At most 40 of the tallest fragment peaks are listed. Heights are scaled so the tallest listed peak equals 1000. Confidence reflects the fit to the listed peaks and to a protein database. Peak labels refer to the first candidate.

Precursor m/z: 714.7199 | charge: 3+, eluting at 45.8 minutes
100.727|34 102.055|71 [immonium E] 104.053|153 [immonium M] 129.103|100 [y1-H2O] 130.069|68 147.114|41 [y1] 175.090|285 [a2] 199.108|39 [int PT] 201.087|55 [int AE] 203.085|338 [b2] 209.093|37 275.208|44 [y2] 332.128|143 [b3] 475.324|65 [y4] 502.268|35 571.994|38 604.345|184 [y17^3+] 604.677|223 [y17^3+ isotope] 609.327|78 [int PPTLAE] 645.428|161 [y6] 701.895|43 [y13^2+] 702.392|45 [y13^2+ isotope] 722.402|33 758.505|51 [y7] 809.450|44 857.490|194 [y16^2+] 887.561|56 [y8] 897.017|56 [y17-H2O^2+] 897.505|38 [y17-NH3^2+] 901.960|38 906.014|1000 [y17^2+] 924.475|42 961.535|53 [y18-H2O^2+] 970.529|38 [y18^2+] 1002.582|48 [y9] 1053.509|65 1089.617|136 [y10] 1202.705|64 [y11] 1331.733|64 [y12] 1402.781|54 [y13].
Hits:
1. MAEPPTLAELSDEIGLSLKK: 99%
Modifications: none; Molecular formula: C94H160N22O32S; Backbone bonds with an ion: 14 of 19; Source protein: Transcriptional regulator, AraC family (Celly_1546, F0R9N8); Measured neutral mass: 2141.138 Da; Order taken from the database: M1-A2, P5-L7, G15-L16, S17-L18

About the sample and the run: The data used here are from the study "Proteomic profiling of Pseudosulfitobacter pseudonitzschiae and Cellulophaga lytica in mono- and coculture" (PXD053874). Species in the dataset: Cellulophaga lytica and Pseudosulfitobacter pseudonitzschiae. Experimental condition: material: cells from agar colonies; medium: RMAR agar (1.2% agar). The proteins had been digested by trypsin. Recorded with HCD fragmentation (instrument: Orbitrap Exploris 480).